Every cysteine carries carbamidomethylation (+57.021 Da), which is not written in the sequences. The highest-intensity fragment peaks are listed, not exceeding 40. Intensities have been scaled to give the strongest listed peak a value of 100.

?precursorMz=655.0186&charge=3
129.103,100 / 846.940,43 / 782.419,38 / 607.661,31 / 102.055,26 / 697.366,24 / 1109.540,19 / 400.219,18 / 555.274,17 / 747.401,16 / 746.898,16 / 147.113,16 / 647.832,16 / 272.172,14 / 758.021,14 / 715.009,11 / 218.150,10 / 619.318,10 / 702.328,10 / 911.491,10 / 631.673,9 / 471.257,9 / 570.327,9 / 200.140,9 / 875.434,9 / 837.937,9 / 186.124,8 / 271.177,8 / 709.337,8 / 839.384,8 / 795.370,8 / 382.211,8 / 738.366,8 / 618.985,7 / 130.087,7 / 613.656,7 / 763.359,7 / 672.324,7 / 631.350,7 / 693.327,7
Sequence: AAKEAVVGKPHHEEVYAK (99%)
Modified residues: none
Monoisotopic mass: 1962.0323 Da
Mass error: +0.8 ppm
Explained intensity: 78%
Precursor neutral mass: 1962.034 Da
Order taken from the database: P10-H11, E13-Y16
What each peak is:
129.103	y1-H2O+
846.940	y15++
782.419	y14++
607.661	y16+++
102.055	immonium E
697.366	y12++
1109.540	y9+
400.219	b4+
555.274	y9++
747.401	y13++ iso1
746.898	y13++
147.113	y1+
647.832	y11++
218.150	y2+
619.318	y10++
471.257	b5+
570.327	b6+
200.140	y2-H2O+
875.434	y7+
837.937	y15-H2O++
186.124	int. GK
271.177	b3+
382.211	b4-H2O+
738.366	y6+
130.087	y1-NH3+

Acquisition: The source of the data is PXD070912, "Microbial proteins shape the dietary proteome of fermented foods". Sample conditions: material: tempeh; extract: SDS lysate, S-Trap tryptic peptides. Enzymatic digestion was performed using trypsin. Acquisition details: instrument Orbitrap Exploris 480, fragmentation HCD.